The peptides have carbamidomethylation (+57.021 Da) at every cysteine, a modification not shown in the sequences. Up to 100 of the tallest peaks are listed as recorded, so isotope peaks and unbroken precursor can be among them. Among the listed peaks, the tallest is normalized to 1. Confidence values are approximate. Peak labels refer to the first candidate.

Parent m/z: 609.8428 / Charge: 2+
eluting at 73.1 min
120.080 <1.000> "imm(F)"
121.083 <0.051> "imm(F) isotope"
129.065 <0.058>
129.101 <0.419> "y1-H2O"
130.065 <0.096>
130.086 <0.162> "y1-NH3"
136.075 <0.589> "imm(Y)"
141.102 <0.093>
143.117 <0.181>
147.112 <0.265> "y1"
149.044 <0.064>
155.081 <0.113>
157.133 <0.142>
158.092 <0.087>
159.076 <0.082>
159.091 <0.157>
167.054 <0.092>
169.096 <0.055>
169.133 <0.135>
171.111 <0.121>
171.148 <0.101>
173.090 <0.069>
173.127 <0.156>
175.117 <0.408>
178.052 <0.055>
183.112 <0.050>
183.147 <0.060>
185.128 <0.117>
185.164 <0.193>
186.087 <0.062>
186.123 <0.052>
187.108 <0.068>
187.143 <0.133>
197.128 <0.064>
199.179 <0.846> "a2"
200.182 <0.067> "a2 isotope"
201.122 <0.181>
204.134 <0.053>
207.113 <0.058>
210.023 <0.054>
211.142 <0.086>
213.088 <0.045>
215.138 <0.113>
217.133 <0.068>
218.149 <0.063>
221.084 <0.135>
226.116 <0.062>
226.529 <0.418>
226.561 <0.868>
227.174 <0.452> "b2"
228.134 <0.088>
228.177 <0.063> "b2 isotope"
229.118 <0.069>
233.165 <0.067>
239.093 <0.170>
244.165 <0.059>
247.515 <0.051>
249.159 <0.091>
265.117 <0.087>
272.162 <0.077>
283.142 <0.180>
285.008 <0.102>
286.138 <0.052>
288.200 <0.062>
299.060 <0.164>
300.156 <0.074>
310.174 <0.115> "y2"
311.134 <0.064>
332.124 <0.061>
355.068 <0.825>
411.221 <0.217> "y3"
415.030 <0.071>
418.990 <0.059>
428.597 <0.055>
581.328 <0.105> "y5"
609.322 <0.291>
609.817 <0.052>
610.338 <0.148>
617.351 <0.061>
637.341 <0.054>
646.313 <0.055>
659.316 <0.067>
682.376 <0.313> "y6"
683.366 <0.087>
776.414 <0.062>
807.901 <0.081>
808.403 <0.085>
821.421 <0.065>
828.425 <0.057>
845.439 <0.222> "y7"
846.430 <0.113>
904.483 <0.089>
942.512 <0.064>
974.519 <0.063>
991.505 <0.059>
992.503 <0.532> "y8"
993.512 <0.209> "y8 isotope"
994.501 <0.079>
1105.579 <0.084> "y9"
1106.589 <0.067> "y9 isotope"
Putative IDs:
  ILFYTGITYK | 99%
Modified residues: none | Elemental formula: C61H91N11O15 | Bonds covered: 8 of 9 | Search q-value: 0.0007 | Order not shown by the fragments: G6-I7

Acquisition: Conditions of this sample: material: tomb wall material. The protease here was trypsin. Spectra were acquired on Orbitrap Exploris 480.